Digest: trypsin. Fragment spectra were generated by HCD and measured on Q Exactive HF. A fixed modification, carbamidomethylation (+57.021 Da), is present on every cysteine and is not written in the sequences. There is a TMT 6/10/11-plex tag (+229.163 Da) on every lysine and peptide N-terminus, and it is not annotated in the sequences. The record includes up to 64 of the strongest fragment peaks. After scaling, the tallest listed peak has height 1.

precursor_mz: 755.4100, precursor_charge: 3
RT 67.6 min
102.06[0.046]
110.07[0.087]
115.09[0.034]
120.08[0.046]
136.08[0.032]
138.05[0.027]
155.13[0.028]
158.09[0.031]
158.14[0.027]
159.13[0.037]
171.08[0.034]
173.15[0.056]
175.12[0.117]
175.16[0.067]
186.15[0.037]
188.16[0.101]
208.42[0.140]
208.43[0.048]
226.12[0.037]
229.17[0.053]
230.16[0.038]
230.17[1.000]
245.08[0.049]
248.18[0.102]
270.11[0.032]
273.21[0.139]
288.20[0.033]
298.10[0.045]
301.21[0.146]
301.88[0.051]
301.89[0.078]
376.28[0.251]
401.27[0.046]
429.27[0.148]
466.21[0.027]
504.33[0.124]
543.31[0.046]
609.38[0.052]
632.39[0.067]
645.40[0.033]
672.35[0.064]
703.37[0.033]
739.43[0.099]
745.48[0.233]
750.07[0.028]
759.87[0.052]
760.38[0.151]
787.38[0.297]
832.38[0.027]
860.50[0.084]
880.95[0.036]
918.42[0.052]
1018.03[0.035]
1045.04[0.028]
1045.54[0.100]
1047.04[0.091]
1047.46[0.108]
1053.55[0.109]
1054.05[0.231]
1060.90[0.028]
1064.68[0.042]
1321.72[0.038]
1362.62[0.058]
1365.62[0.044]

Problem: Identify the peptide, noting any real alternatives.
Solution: AQNEDMEKDLQQK
Assignment confidence: confident

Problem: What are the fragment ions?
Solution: 102.06 imm E, 230.17 cleaved tag, 273.21 a1, 301.21 b1, 376.28 y1, 401.27 a2, 429.27 b2, 504.33 y2, 543.31 b3, 609.38 y6 2+, 632.39 y3, 672.35 b4, 739.43 y8 2+, 745.48 y4, 760.38 b9 2+, 787.38 b5, 860.50 y5, 880.95 b11 2+, 918.42 b6, 1047.46 b7

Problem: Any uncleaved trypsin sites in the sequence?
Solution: 1 altogether: after K8.